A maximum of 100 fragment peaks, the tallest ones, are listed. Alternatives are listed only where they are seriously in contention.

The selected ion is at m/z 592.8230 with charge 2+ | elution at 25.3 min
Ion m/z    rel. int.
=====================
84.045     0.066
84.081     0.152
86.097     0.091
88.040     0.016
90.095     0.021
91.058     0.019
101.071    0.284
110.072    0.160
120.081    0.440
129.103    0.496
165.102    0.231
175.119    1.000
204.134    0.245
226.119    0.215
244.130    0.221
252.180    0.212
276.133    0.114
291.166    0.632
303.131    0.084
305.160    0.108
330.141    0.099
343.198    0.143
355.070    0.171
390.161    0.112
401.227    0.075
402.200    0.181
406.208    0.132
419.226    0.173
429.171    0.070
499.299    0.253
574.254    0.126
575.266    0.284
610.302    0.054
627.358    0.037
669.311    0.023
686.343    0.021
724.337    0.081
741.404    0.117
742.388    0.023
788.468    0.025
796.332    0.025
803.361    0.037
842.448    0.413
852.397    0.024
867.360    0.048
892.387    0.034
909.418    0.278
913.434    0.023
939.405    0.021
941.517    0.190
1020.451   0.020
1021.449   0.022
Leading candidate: DKVTNQPLGGR (very high)
Modifications: none; Elemental formula: C49H85N17O17; Error: +0.4 ppm; Bonds covered: 6 of 10; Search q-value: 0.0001; Protein: DNA-directed RNA polymerase I subunit RPA2 (Polr1b, P70700); Protein's organism: Mus musculus; Precursor neutral mass: 1183.631 Da
Fragment matches: [(84.045, "imm Q-NH3"), (84.081, "imm K-NH3"), (86.097, "imm L/I"), (88.040, "a1"), (101.071, "imm Q"), (175.119, "y1"), (226.119, "b2-H2O"), (244.130, "b2"), (343.198, "b3"), (499.299, "y5"), (627.358, "y6"), (686.343, "b6"), (741.404, "y7"), (842.448, "y8"), (941.517, "y9")]

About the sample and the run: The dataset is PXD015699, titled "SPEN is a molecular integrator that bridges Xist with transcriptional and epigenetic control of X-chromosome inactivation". The sample was sourced from Mus musculus. Conditions of this sample: material: nuclear extract; extract: GFP-trap immunoprecipitate. Protein cleavage by trypsin. Data were collected with HCD fragmentation on Q Exactive HF-X.